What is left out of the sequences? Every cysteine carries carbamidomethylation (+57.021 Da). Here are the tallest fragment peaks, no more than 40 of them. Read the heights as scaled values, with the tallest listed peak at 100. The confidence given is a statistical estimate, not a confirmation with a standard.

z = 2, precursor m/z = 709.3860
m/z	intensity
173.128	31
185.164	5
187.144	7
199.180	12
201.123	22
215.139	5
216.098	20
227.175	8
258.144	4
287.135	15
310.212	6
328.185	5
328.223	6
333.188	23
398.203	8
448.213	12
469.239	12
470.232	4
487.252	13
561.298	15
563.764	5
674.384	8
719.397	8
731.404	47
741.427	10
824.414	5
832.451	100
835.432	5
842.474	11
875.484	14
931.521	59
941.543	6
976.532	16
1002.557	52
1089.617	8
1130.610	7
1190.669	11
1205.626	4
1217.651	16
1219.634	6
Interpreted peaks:
333.188: y3
448.213: y4
561.298: y5
674.384: y6
731.404: y7
832.451: y8
931.521: y9
1002.557: y10
1130.610: y11
1217.651: y12
201.123: b2
487.252: b5
398.203: b4-H2O
469.239: b5-H2O
173.128: a2
199.180: int LI-CO
216.098: int SQ
227.175: int LI
258.144: int VTG
287.135: int SQA
Top hit: SLSQAVTGLIDTGR
Confidence: almost certain, 99%
Formula: C59H104N18O22
Monoisotopic mass: 1416.7573 Da
Intensity explained: 77%
Backbone bonds with an ion: 10 of 13
Source protein: Superkiller complex protein 3 (SKIC3, Q6PGP7)
Organism: Homo sapiens
Likely also present: VLDFVTPTPLGTR [z=2] - b3 328.185, y7 741.427, y8 842.474, y9 941.543

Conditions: The sample originates from Homo sapiens. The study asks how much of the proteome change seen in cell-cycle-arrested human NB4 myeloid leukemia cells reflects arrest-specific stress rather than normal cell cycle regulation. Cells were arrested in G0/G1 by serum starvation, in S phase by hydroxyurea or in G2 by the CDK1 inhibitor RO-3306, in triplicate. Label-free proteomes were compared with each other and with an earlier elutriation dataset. Experimental condition: strain: NB4; material: cells; medium: RPMI-1640; method: label-free nanoLC-MS/MS, Q Exactive, Top10 HCD. Fragmentation: HCD.